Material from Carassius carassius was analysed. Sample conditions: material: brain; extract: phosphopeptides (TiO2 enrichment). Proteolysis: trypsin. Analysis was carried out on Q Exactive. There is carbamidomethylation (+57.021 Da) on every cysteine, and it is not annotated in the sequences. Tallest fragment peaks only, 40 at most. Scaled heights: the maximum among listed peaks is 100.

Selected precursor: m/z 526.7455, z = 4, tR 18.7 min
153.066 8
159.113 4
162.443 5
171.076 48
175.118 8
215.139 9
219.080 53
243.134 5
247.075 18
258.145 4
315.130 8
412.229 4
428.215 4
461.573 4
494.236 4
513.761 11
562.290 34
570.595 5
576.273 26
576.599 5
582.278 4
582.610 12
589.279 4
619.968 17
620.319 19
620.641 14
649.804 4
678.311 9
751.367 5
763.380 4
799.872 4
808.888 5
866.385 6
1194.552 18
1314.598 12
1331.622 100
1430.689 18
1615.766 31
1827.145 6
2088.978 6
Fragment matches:
412.229	y3 +HQK
620.319	y5 +HA
1194.552	y11
1331.622	y12 +H
1430.689	y13 +V
751.367	y14 2+ +A
1615.766	y15 +N
582.278	y16 3+ +E
619.968	y17 3+ +L
247.075	b2 +DM
258.145	y2-NH3
589.279	y11-NH3 2+
1314.598	y12-NH3
799.872	y15-NH3 2+
219.080	a2
215.139	LE-CO internal
243.134	LE internal
315.130	ENA internal
428.215	LENA internal
Proposed sequence: DMLENAVHGSSNTQHAHQK
Chance of being right: 0.99
Calculated monoisotopic mass: 2102.9552 Da
Share of listed intensity explained: 60%
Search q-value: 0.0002
Source protein: Thioredoxin domain-containing protein 3 homolog isoform X1 (nme9, A0A6P6KPU7)